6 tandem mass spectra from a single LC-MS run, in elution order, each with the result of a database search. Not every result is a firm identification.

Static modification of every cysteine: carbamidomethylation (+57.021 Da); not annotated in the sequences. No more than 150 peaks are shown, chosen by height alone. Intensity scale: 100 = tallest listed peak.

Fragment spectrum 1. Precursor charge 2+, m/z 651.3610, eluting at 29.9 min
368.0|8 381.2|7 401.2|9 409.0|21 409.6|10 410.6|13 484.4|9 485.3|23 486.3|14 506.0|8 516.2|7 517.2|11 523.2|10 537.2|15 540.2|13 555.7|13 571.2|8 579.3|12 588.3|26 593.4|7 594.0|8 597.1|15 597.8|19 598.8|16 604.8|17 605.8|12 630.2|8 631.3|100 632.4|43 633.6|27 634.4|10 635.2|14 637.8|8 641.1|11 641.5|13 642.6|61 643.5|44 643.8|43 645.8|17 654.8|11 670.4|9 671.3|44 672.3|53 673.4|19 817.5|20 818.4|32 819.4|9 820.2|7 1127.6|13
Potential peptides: no peptide assigned
Observed mass: 1300.707 Da

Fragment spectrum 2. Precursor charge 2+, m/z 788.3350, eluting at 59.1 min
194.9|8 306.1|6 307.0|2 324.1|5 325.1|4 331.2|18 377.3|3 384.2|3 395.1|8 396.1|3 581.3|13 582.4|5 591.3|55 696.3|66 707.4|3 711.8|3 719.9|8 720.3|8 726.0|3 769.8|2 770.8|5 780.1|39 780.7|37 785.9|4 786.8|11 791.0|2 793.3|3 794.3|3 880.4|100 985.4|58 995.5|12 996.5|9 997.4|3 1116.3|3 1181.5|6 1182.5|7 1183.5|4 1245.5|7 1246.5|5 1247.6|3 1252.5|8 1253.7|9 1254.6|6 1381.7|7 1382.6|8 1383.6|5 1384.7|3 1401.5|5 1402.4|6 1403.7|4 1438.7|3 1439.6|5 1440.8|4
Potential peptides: {"HGEAWDSSDMEGVR": "very high, 99%"}
Mods: none
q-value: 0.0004
Observed mass: 1574.655 Da
Peak labels:
ion	m/z
b3-H2O+	306.1
b3+	324.1
y3+	331.2
b4-H2O+	377.3
b4+	395.1
b4+ isotope	396.1
b5+	581.3
b5+ isotope	582.4
y5+	591.3
b6+	696.3
y13++	720.3
y7+	793.3
y8+	880.4
b9+	985.4
y9+	995.5
y9+ isotope	996.5
b10+	1116.3
y10+	1181.5
b11+	1245.5
b11+ isotope	1246.5
y11+	1252.5
y12+	1381.7
y12+ isotope	1382.6
b13+	1401.5
y13+	1438.7

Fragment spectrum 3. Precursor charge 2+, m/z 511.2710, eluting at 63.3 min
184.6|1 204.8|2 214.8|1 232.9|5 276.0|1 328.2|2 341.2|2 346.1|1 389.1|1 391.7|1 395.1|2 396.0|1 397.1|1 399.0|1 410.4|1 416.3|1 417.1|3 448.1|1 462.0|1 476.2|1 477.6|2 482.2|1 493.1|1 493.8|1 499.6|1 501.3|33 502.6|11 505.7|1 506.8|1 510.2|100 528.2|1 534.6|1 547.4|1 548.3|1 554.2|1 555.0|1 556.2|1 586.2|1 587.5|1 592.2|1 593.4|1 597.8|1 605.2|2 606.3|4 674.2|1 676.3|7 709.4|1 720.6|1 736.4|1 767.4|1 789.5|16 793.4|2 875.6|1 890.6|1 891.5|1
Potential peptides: {"MTLAESLEK": "very high, 99%"}
Mods: none
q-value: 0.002
Observed mass: 1020.527 Da
Peak labels:
ion	m/z
b2+	232.9
y2+	276.0
b3-H2O+	328.2
b3+	346.1
b4+	417.1
y4+	476.2
precursor-H2O++	502.6
b5-H2O+	528.2
y6+	676.3
y7+	789.5

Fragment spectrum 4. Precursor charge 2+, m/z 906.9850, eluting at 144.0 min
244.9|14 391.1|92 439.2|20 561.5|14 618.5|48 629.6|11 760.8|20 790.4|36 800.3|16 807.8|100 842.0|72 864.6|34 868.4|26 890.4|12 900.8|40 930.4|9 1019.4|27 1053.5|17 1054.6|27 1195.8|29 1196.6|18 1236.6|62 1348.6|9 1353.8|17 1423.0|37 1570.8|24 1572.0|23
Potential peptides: {"VVGPLYMGQSYGIGFPK": "high, 90%"}
Mods: none
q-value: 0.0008
Observed mass: 1811.955 Da
Peak labels:
ion	m/z
y3+	391.1
y5+	561.5
y6+	618.5
b6+	629.6
b7+	760.8
y15++	807.8
y8+	868.4
y10+	1053.5
b11+	1195.8
b11+ isotope	1196.6
b13-NH3+	1348.6
b14+	1423.0

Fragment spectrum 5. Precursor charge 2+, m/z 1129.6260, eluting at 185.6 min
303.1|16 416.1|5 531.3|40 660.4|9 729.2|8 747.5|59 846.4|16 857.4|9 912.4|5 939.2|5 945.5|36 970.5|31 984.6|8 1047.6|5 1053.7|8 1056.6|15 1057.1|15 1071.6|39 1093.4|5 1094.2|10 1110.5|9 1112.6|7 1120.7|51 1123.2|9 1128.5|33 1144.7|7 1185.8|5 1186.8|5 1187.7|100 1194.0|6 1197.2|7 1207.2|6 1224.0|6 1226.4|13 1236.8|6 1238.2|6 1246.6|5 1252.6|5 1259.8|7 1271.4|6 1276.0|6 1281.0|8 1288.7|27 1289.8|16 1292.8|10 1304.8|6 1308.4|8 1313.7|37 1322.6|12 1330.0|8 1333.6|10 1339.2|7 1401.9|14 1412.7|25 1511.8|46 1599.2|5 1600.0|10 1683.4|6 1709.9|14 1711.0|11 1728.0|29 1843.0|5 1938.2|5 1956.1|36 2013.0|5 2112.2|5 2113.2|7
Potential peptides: {"AMLEDIAILTGGQVVSEDIGVK": "very high, 99%"}
Mods: none
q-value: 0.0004
Observed mass: 2257.237 Da
Peak labels:
ion	m/z
y3+	303.1
y4+	416.1
y5+	531.3
y6+	660.4
y7+	747.5
y8+	846.4
b8+	857.4
y9+	945.5
b9+	970.5
b10-H2O+	1053.7
y10-NH3+	1056.6
b10+	1071.6
y21++	1094.2
b11-H2O+	1110.5
y11-H2O+	1112.6
precursor-H2O++	1120.7
b12+	1185.8
b12+ isotope	1186.8
y12+	1187.7
y13+	1288.7
y13+ isotope	1289.8
b13+	1313.7
y14+	1401.9
b14+	1412.7
b15+	1511.8
b17-H2O+	1709.9
b17-H2O+ isotope	1711.0
b17+	1728.0
b18+	1843.0
b19+	1956.1
b20+	2013.0
b21+	2112.2
b21+ isotope	2113.2

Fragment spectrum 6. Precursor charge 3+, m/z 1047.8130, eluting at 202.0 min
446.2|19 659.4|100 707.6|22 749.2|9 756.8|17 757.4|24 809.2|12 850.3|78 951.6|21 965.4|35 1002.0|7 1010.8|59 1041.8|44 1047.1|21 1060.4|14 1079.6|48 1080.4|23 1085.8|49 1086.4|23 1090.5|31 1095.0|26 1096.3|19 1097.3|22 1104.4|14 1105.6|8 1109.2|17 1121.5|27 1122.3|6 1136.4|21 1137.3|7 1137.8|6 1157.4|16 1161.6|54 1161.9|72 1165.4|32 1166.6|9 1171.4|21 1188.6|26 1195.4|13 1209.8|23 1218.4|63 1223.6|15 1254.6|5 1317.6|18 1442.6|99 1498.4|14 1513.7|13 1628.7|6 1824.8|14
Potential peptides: {"GVCENFLMADGTFWPVPVTLDTNDESVK": "high, 90%"}
Mods: only the fixed ones
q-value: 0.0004
Observed mass: 3140.417 Da
Peak labels:
ion	m/z
b4+	446.2
y12++	659.4
y14++	757.4
y15++	850.3
b8+	951.6
b18-H2O++	1002.0
b18++	1010.8
precursor-H2O+++	1041.8
y19++	1060.4
b20-H2O++	1109.2
y10+	1121.5
y10+ isotope	1122.3
b10+	1137.8
y21++	1161.9
y22++	1218.4
y12+	1317.6
b13+	1442.6
b27++	1498.4
y14+	1513.7
b14+	1628.7
b16+	1824.8

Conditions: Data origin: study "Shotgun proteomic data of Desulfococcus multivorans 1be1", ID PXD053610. Species: Desulfococcus multivorans DSM 2059. Cell pellets lysed in urea/thiourea buffer, reduced (DTT), alkylated (iodoacetamide), trypsin in-solution digest; nanoLC trap-column with 25 cm C18, 240-min gradient; captive spray ESI, amaZon speed ETD ion trap, positive mode, top-20 MS/MS. Conditions of this sample: strain: 1be1 (DSM 2059); material: cells; extract: whole-cell lysate, tryptic digest (soluble proteins, shotgun). Digestion of the proteins employed trypsin. The data come from Bruker Daltonics amaZon series. MS2 resolution: low (0.5 m/z tolerance).